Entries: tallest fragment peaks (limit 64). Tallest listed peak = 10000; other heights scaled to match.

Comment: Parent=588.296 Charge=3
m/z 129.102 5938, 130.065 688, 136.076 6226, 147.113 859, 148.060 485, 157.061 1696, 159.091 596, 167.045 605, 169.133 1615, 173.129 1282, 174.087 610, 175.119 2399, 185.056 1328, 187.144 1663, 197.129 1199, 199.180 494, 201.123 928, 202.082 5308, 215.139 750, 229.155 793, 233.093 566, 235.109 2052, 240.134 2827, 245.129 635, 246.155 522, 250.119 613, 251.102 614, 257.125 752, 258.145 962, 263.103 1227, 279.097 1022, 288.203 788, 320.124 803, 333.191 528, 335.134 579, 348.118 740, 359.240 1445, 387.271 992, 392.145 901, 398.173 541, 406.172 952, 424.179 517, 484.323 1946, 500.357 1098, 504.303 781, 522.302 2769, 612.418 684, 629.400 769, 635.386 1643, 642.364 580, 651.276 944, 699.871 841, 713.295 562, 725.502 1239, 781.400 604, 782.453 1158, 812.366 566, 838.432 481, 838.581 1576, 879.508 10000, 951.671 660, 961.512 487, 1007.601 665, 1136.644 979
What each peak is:
  175.119 y1
  246.155 y2
  359.240 y3
  522.302 y4
  635.386 y5
  782.453 y6
  879.508 y7
  1007.601 y8
  504.303 y8^2
  1136.644 y9
  642.364 y10^2
  699.871 y11^2
  781.400 y12^2
  838.432 y13^2
  202.082 b2
  185.056 b2-17
  348.118 b3-17
  174.087 a2
  235.109 N(deam)F-28 internal
  240.134 EK-18 internal
  245.129 PF internal
  251.102 YN(deam)-28 internal
  258.145 EK internal
  263.103 N(deam)F internal
  279.097 YN(deam) internal
  392.145 N(deam)FE internal
  136.076 imm. Y
Peptide call: SNYN(deam)FEKPFLYLAR
Est. probability: 98%
Lower-ranked matches: none in contention
Modifications: deamidation on N4
Calculated monoisotopic mass: 1761.8726 Da
Matched intensity: 57%
Bonds covered: 13 of 13
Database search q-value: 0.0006

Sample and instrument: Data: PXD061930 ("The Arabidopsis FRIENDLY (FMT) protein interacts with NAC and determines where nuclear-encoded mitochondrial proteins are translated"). Sampled organism(s): Arabidopsis thaliana. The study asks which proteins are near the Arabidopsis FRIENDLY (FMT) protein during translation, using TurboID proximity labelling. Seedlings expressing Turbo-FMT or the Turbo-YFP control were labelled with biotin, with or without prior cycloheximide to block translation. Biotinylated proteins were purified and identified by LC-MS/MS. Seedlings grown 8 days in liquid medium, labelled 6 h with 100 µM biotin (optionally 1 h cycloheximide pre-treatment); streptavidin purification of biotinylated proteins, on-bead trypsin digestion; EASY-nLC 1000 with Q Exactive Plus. The sample: material: seedlings; time: 8 days growth, 6 h biotin labelling; medium: liquid medium; extract: streptavidin-purified biotinylated proteins, on-bead trypsin digest. Protein cleavage by trypsin. The measurements were made on Q Exactive Plus.